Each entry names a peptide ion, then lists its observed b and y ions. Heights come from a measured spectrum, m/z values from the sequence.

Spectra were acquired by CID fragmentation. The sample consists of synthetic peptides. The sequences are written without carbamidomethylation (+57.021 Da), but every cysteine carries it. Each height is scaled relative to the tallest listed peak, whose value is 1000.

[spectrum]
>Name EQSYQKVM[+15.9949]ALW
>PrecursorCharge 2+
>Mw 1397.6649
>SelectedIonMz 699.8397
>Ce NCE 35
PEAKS
205.097;79 <y_1>
258.108;34 <b_2>
318.181;101 <y_2>
345.140;11 <b_3>
382.212;22 <y_6^2>
382.682;56 <b_6^2>
389.218;45 <y_3>
432.217;45 <b_7^2>
446.241;67 <y_7^2>
505.734;34 <b_8^2>
508.204;34 <b_4>
527.773;67 <y_8^2>
536.254;56 <y_4>
541.253;101 <b_9^2>
571.289;124 <y_9^2>
597.795;1000 <b_10^2>
635.322;90 <y_5>
636.262;112 <b_5>
763.417;135 <y_6>
764.357;45 <b_6>
863.426;67 <b_7>
891.476;90 <y_7>
1010.461;45 <b_8>
1054.539;34 <y_8>
1081.498;67 <b_9>
1141.571;67 <y_9>
1194.582;135 <b_10>

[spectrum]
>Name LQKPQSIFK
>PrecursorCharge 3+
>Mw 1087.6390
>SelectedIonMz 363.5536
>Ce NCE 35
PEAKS
147.113;24 <y_1>
242.150;133 <b_2>
294.181;24 <y_2>
398.240;12 <b_7^2>
407.265;12 <y_3>
424.255;1000 <y_7^2>
471.774;36 <b_8^2>
488.285;458 <y_8^2>
494.297;48 <y_4>
719.409;120 <y_6>

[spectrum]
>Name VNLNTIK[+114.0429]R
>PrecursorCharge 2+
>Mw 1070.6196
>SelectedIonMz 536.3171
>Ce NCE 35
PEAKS
175.119;200 <y_1>
214.119;650 <b_2>
327.203;250 <b_3>
417.257;560 <y_2>
429.761;640 <y_6^2>
441.246;140 <b_4>
449.261;10 <b_7^2>
486.783;580 <y_7^2>
530.341;320 <y_3>
542.293;20 <b_5>
631.389;620 <y_4>
655.377;120 <b_6>
745.432;1000 <y_5>
858.516;840 <y_6>
897.515;220 <b_7>
972.559;20 <y_7>

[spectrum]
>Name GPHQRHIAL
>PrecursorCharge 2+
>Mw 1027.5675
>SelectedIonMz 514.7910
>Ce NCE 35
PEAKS
203.139;10 <y_2>
292.140;20 <b_3>
316.223;40 <y_3>
357.183;90 <b_6^2>
413.725;550 <b_7^2>
420.199;50 <b_4>
437.754;1000 <y_7^2>
449.244;630 <b_8^2>
453.282;30 <y_4>
486.280;30 <y_8^2>
576.300;40 <b_5>
609.383;60 <y_5>
713.359;100 <b_6>
737.442;130 <y_6>
826.443;10 <b_7>
874.501;20 <y_7>

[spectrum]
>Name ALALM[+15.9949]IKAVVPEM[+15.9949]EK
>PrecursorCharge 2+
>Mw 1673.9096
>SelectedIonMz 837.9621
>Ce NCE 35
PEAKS
256.166;20 <b_3>
369.250;20 <b_4>
423.191;50 <y_3>
424.215;30 <y_7^2>
459.734;10 <y_8^2>
513.823;10 <b_10^2>
516.285;130 <b_5>
523.781;10 <y_9^2>
552.233;20 <y_4>
580.323;10 <y_10^2>
626.870;20 <b_12^2>
629.369;160 <b_6>
649.286;1000 <y_5>
653.841;60 <y_11^2>
700.388;10 <b_13^2>
710.383;90 <y_12^2>
745.901;140 <y_13^2>
748.355;290 <y_6>
757.464;50 <b_7>
764.909;90 <b_14^2>
802.444;30 <y_14^2>
828.501;360 <b_8>
847.423;90 <y_7>
918.460;360 <y_8>
927.570;240 <b_9>
1026.638;780 <b_10>
1046.555;260 <y_9>
1123.691;30 <b_11>
1159.639;140 <y_10>
1252.733;80 <b_12>
1306.675;50 <y_11>
1399.769;20 <b_13>
1528.811;30 <b_14>

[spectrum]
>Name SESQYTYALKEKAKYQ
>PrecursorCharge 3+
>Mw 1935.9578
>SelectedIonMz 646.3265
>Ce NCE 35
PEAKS
217.082;50 <b_2>
310.140;10 <y_2>
447.756;10 <y_7^2>
509.272;20 <y_4>
539.816;30 <y_9^2>
621.348;40 <y_10^2>
637.367;10 <y_5>
671.872;140 <y_11^2>
753.404;320 <y_12^2>
766.409;10 <y_6>
817.433;170 <y_13^2>
860.949;1000 <y_14^2>
925.470;10 <y_15^2>

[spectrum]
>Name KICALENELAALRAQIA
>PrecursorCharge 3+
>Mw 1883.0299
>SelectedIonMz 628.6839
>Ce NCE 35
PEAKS
203.139;30 <y_2>
402.235;20 <y_4>
479.737;20 <b_8^2>
536.279;60 <b_9^2>
558.336;60 <y_5>
571.797;90 <b_10^2>
585.336;30 <y_11^2>
586.338;20 <b_5>
607.316;100 <b_11^2>
663.858;70 <b_12^2>
671.420;60 <y_6>
742.457;250 <y_7>
777.427;110 <b_14^2>
813.494;60 <y_8>
821.933;20 <y_15^2>
841.456;1000 <b_15^2>
897.998;80 <b_16^2>
958.466;20 <b_8>